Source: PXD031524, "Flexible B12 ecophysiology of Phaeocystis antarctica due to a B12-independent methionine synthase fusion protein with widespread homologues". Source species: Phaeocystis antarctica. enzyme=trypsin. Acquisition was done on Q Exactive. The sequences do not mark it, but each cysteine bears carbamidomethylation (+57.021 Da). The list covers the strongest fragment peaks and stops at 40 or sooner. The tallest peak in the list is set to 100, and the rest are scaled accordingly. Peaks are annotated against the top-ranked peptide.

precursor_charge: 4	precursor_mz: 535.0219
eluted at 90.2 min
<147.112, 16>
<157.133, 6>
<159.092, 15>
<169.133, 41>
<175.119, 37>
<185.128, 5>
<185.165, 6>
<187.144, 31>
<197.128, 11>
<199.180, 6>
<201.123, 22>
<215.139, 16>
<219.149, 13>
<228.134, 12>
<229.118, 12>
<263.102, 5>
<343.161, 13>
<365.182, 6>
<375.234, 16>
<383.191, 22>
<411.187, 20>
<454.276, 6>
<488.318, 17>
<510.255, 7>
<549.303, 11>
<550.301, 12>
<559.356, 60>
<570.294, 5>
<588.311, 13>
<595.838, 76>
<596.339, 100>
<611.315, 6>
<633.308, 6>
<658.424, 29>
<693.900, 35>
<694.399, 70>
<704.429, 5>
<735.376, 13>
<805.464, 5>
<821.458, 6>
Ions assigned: 147.112 -> y1, 201.123 -> a2, 229.118 -> b2, 343.161 -> b3, 454.276 -> y4, 570.294 -> b5, 611.315 -> y11²⁺, 704.429 -> y6, 805.464 -> y7
ID: LDNLNQAFDTAETHLGIHK (90%)
PTMs: none | Formula: C93H145N27O31 | Error: -0.7 ppm | Share of listed intensity explained: 11% | Species: Phaeocystis antarctica | Measured neutral mass: 2136.058 Da | Order not fixed by the main ion series: L1-D2, L4-N5, Q6-F8, D9-E12, H14-L15, G16-H18